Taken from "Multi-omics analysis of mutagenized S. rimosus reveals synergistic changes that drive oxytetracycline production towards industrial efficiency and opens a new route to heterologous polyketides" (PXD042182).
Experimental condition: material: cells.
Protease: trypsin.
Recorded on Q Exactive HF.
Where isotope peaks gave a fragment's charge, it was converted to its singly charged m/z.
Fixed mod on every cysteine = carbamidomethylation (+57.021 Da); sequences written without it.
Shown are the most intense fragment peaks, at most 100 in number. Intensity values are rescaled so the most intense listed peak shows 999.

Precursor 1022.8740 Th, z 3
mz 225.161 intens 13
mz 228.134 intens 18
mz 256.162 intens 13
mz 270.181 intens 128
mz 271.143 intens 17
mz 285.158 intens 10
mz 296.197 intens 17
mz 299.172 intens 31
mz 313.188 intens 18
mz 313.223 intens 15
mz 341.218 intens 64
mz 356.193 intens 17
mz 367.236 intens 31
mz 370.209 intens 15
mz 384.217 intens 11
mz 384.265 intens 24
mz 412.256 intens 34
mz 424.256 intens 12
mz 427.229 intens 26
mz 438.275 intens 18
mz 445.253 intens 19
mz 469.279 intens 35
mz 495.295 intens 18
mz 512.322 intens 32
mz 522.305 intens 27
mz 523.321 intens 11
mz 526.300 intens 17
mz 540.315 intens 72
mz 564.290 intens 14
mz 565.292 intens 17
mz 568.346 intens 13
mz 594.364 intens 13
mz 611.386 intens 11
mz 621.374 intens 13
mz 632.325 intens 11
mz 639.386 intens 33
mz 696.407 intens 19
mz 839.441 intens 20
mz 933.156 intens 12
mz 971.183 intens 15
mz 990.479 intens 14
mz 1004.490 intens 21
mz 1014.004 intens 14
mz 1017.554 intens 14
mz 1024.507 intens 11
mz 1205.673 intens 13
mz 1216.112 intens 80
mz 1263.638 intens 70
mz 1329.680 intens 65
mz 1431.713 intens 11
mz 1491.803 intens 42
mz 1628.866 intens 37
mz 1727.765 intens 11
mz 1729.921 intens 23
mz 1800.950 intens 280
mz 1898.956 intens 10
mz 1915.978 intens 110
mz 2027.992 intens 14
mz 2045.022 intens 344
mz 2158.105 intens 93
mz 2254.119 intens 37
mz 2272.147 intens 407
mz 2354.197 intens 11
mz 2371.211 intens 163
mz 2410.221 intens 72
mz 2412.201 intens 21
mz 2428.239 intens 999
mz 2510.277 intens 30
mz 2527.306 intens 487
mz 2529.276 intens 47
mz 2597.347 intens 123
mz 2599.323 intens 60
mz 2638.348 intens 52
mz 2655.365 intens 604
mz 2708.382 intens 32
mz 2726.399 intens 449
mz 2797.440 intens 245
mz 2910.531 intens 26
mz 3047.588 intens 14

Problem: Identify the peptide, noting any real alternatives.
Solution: GVLAAGAVGVNIEDATHGGTAPLRPAPEQAAR
Confidence in the match: 99%

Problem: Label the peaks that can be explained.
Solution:
internal-NI: 228.134
b3: 270.181
internal-GVN: 271.143
internal-GAVG: 285.158
internal-AGAV: 299.172
internal-LAAG: 313.188
a4: 313.223
b4: 341.218
internal-VGVN: 370.209
b5: 412.256
y4: 445.253
b6: 469.279
a7: 512.322
b7-18: 522.305
b7: 540.315
a8: 611.386
b8-18: 621.374
b8: 639.386
b9: 696.407
y8: 839.441
y29^3: 933.156
y20-18^2: 1014.004
y11: 1205.673
y15: 1491.803
y16: 1628.866
y17: 1729.921
y18: 1800.950
y19-17: 1898.956
y19: 1915.978
y20-17: 2027.992
y20: 2045.022
y21: 2158.105
y22-18: 2254.119
y22: 2272.147
y23-17: 2354.197
y23: 2371.211
y24-18: 2410.221
y24: 2428.239
y25-17: 2510.277
y25: 2527.306
y27-17: 2638.348
y27: 2655.365
y28-18: 2708.382
y28: 2726.399
y29: 2797.440
y30: 2910.531